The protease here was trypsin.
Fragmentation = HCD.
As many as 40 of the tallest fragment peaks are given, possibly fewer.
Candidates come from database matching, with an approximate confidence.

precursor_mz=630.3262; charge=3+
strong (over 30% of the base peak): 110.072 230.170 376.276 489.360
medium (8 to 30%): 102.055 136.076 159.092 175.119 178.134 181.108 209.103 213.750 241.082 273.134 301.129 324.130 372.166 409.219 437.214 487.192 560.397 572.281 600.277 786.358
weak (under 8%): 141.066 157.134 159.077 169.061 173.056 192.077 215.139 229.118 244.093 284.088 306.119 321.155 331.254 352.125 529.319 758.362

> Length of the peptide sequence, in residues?
It has 14 residues.

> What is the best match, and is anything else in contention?
* IDAHYWLEEGDALK[+229.1629] (confidence 99%)

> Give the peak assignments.
102.055: Imm-E; 110.072: Imm-H; 136.076: Imm-Y; 159.092: Imm-W; 173.056: internal-GD; 181.108: internal-AH-CO; 209.103: internal-AH; 229.118: b2; 230.170: whole tag; 244.093: internal-GDA; 273.134: internal-HY-CO; 301.129: internal-HY; 324.130: internal-DAH; 372.166: internal-AHY; 376.276: y1; 409.219: a4; 437.214: b4; 487.192: internal-DAHY; 489.360: y2; 560.397: y3; 572.281: a5; 600.277: b5; 758.362: a6; 786.358: b6

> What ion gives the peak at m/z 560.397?
That's y3 at m/z 560.397, in other words the last 3 residues (ALK), charge 1+.

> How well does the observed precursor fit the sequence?
Theory gives m/z 630.3263; the error is then -0.1 ppm.